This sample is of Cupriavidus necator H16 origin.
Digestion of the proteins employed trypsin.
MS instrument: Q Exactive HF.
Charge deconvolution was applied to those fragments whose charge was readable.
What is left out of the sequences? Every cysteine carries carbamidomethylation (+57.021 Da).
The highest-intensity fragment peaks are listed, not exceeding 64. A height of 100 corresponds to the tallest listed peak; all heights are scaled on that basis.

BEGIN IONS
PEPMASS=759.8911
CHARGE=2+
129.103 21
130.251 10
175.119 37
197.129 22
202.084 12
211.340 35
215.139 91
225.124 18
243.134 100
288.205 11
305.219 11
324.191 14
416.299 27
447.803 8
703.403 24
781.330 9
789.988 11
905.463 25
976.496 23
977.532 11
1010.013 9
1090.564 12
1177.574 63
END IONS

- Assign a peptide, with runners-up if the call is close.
  ELVSNASDATDKLR
ID confidence: very strong, 99%

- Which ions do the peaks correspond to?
  * 175.119 = y1
* 288.205 = y2
* 416.299 = y3
* 703.403 = y6
* 905.463 = y8
* 976.496 = y9
* 1090.564 = y10
* 1177.574 = y11
* 243.134 = b2
* 225.124 = b2-H2O
* 324.191 = b3-H2O
* 215.139 = a2
* 202.084 = SN internal

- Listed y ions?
  y1, y2, y3, y6, y8, y9, y10 and y11.